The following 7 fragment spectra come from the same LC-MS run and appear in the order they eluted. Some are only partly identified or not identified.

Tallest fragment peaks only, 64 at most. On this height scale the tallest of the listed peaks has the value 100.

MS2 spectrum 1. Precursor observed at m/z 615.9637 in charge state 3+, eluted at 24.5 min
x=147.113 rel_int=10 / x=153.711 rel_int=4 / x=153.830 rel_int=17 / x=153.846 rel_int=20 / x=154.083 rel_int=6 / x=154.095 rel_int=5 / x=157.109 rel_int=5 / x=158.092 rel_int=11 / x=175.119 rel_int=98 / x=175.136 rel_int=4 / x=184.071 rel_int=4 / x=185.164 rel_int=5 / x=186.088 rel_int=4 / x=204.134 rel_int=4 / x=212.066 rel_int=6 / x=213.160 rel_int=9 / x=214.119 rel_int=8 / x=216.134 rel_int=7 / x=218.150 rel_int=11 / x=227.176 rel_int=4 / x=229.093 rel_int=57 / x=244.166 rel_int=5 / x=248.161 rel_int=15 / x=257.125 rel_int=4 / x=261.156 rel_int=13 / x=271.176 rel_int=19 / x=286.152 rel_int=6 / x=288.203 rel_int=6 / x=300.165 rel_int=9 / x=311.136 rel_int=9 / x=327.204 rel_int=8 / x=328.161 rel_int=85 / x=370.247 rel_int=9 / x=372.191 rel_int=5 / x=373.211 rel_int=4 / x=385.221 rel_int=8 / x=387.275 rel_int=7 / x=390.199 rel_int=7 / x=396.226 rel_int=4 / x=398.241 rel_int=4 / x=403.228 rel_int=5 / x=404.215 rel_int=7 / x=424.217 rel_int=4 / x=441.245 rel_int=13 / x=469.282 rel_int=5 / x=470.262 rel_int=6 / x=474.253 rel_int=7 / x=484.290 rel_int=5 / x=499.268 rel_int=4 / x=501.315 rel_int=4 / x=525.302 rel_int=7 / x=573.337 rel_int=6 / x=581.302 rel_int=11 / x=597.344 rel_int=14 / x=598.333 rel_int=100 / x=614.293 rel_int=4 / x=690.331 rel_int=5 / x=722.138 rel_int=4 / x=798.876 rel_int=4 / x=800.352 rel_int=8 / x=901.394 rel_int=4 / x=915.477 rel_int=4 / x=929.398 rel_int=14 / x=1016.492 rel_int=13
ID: unknown

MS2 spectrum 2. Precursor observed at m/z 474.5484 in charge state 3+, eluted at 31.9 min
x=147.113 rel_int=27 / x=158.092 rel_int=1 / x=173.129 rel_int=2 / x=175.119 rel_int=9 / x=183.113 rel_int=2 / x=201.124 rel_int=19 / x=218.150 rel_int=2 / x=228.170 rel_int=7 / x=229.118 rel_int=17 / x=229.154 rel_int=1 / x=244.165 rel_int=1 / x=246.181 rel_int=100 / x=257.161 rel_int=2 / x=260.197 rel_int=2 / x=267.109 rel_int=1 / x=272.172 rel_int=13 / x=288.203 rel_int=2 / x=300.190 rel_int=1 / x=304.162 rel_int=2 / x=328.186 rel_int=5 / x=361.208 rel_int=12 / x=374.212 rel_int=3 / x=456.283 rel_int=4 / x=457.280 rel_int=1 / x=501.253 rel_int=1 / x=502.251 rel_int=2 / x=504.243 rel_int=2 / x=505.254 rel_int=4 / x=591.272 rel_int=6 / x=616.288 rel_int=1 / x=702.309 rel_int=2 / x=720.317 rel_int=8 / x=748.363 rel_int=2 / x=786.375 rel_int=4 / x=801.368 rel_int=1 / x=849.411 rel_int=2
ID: AAEHYSEQMAQR as its M+1 isotope
How sure: 75%
Competing matches: none close
Peaks accounted for: y1 = 175.12, y3 = 374.21, y4 = 505.25, y1-17 = 158.09, y5-17 = 616.29

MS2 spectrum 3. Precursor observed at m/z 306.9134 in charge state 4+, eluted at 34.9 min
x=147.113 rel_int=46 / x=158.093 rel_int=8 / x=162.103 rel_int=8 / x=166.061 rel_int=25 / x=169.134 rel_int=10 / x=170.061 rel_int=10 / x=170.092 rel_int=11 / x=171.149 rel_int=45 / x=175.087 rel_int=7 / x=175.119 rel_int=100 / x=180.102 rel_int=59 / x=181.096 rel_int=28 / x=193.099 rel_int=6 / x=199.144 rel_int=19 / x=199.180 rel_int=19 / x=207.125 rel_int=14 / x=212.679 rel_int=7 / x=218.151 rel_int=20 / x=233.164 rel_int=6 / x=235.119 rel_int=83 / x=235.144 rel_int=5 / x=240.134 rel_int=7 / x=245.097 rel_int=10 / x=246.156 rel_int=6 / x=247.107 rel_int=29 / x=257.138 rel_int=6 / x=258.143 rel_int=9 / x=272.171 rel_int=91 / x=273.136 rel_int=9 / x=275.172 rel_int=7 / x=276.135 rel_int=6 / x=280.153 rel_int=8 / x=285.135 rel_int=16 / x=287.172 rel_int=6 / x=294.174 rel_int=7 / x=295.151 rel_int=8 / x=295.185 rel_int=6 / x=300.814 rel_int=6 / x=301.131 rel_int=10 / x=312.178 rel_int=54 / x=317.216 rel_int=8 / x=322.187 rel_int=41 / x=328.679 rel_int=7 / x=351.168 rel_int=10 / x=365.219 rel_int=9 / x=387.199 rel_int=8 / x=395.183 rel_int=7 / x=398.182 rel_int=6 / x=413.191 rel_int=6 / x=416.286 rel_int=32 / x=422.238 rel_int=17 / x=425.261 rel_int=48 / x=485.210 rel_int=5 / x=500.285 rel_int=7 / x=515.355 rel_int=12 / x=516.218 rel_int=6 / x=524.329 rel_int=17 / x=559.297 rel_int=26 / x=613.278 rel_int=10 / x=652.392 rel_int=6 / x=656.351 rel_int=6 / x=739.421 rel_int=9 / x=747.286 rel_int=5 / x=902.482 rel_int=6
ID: SPHYSQVIHR as its M+1 isotope
How sure: 99%
Competing matches: none close
Elemental formula: C54H82N18O15
From protein: Methanethiol oxidase (Selenbp1, Q8VIF7)
Peaks accounted for: y1 = 175.12, y2 = 312.18, y3 = 425.26, y4 = 524.33, y5 = 652.39, y6 = 739.42, y7 = 902.48, b4 = 485.21, y1-17 = 158.09, y2-17 = 295.15, int. PHY = 398.18, int. HYSQ = 516.22

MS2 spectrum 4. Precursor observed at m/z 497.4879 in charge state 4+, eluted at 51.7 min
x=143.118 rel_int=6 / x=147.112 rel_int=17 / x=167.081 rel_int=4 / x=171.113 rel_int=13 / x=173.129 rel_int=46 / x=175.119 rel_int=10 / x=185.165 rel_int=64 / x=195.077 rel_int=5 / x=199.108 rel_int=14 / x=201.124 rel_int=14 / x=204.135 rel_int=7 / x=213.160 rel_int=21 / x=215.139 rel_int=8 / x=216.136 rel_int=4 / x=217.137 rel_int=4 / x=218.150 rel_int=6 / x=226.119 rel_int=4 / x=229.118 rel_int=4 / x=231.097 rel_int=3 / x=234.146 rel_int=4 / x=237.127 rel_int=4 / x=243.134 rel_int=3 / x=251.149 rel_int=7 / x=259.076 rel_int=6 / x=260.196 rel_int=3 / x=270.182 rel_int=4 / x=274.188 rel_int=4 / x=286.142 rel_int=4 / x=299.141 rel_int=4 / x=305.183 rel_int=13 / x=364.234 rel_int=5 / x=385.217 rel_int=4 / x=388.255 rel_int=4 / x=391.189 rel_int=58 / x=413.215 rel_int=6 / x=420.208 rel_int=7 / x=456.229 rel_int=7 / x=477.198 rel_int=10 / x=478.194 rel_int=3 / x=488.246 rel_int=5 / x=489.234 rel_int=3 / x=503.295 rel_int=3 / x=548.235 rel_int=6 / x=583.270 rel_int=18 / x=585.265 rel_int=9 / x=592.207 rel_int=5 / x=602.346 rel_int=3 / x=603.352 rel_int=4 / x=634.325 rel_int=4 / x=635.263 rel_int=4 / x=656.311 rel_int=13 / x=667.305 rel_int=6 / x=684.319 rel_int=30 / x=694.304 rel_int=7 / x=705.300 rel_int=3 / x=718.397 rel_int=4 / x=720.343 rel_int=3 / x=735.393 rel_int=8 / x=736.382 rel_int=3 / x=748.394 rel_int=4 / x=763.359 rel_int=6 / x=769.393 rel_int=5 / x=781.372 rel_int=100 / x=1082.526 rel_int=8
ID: SLLDSDHHPSEIAESH(+57.02)R
How sure: 40%
Competing matches: none close
Peaks accounted for: y1 = 175.12, y3 = 456.23, y4 = 585.27, y5 = 656.31, y6 = 769.39, y9 = 1082.53, b2 = 201.12, a2 = 173.13

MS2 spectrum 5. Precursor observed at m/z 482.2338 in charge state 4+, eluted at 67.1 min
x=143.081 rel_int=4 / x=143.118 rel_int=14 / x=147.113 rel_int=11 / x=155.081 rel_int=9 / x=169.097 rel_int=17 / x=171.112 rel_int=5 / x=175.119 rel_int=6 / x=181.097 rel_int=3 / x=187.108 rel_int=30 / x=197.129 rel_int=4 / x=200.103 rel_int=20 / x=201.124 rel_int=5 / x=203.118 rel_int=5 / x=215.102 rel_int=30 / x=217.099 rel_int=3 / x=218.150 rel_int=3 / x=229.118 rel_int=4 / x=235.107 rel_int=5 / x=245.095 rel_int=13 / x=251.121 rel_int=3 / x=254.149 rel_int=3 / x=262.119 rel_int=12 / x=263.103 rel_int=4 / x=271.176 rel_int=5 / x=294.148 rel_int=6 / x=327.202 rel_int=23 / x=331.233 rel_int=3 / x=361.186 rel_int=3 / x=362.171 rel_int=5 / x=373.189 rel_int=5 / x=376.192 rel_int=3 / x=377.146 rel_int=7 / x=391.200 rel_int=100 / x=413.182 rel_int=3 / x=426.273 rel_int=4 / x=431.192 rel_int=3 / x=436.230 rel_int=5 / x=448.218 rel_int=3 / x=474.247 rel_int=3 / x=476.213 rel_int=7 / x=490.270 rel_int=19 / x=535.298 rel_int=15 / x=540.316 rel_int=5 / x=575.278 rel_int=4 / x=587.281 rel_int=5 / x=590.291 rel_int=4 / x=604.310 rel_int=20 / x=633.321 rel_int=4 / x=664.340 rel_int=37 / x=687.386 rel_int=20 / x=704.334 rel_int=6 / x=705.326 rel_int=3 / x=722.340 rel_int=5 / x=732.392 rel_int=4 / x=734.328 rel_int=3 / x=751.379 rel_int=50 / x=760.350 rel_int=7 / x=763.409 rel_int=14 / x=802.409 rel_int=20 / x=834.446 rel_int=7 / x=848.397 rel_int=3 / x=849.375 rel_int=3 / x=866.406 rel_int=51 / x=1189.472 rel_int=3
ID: FMKPGGEN(+0.98)SRDYPDLAK
How sure: 40%
Competing matches: none close
Peaks accounted for: y1 = 147.11, y2 = 218.15, y3 = 331.23, y10(2+) = 590.29, y14(2+) = 760.35, y2-17 = 201.12, a2 = 251.12

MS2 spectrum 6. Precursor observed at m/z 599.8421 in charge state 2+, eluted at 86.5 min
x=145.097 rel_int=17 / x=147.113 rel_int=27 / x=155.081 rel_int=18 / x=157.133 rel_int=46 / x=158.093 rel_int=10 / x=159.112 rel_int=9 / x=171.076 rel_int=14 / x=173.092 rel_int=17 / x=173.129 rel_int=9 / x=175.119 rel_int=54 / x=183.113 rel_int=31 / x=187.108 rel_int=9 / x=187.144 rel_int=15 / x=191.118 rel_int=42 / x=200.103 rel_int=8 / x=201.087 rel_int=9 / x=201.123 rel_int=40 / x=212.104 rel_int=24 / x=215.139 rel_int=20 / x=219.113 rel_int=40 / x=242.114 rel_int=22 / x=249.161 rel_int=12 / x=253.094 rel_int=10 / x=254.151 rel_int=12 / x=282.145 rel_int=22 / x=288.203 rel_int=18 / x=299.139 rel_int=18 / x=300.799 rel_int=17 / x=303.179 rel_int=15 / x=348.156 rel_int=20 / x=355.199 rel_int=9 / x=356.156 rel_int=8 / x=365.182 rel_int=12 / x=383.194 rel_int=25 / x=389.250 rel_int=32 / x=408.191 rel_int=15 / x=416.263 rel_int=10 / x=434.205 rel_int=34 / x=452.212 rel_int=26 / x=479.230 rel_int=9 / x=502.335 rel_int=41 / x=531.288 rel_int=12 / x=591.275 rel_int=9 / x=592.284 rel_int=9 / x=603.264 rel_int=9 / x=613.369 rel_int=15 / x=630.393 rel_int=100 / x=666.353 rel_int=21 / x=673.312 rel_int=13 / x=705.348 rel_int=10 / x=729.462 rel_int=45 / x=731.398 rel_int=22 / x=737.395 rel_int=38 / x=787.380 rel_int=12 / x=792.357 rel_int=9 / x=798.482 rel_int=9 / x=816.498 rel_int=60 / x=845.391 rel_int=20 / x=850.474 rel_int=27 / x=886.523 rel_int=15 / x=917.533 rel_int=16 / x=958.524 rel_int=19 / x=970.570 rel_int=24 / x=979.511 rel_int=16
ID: E(-18.01)VATSVQLTLR
How sure: 50%
Competing matches: EVAT(-18.01)SVQLTLR 25%
Peaks accounted for for the leading candidate: y1 = 175.12, y2 = 288.20, y3 = 389.25, y4 = 502.34, y5 = 630.39, y6 = 729.46, y7 = 816.50, b3 = 282.15, b4 = 383.19, y1-17 = 158.09, y5-17 = 613.37, y7-18 = 798.48, y9-18 = 970.57, b4-18 = 365.18, b5-18 = 452.21, a2 = 183.11, a3 = 254.15, a4 = 355.20

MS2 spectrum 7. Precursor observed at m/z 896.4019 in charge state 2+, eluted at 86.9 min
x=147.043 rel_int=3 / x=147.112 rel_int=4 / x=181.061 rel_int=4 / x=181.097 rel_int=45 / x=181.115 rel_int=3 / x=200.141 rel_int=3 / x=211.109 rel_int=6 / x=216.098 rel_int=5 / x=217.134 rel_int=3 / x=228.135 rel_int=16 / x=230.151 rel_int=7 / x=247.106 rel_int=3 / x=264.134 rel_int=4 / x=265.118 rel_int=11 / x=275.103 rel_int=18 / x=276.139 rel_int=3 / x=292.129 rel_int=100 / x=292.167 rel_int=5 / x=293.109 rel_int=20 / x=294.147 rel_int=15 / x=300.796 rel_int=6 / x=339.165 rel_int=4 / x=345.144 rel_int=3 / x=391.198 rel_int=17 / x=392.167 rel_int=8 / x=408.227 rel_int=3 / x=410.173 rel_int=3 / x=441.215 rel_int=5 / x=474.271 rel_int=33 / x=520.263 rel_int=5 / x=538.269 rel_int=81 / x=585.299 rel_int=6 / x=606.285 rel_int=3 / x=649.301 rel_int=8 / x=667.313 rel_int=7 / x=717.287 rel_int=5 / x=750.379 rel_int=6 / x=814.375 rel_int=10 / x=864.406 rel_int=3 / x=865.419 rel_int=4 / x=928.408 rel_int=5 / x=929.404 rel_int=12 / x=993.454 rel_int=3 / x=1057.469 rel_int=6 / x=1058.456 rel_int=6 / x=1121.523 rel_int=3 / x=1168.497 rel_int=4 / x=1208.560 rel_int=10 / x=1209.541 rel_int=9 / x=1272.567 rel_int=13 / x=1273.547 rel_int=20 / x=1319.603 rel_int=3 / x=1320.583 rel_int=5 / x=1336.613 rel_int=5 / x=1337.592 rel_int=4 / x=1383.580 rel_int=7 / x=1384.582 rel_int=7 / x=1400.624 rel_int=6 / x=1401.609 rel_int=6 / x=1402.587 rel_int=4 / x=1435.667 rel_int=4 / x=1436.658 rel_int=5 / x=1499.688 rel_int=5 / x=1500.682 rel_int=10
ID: YQVQSQEN(+0.98)FEPFM(+15.99)K
How sure: 85%
Competing matches: YQVQSQ(+0.98)ENFEPFM(+15.99)K 10%
Elemental formula: C80H114N18O27S
From protein: Fatty acid-binding protein, liver (Fabp1, P02692)
Peaks accounted for for the leading candidate: y1 = 147.11, y2 = 294.15, y3 = 441.22, y4 = 538.27, y5 = 667.31, y6 = 814.38, y7 = 929.40, y8 = 1058.46, y10 = 1273.55, y11 = 1401.61, y12 = 1500.68, b2 = 292.13, b3 = 391.20, b5 = 606.29, y2-64 = 230.15, y2-18 = 276.14, y4-64 = 474.27, y4-18 = 520.26, y5-18 = 649.30, y6-64 = 750.38, y9-18 = 1168.50, y10-64 = 1209.54, y11-64 = 1337.59, y11-18 = 1383.58, y11-17 = 1384.58, b2-17 = 275.10, a2 = 264.13, int. QV-28 = 200.14, int. QS = 216.10, int. QV = 228.14

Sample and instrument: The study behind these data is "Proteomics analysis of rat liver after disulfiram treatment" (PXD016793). The sample originates from Rattus norvegicus. Sample details: strain: Sprague-Dawley; material: liver; treatment: disulfiram; dose: 100 mg/kg body weight; medium: standard diet; time: 12 weeks. The proteins underwent trypsin digestion. Instrument used: Q Exactive. Fragmentation used: HCD.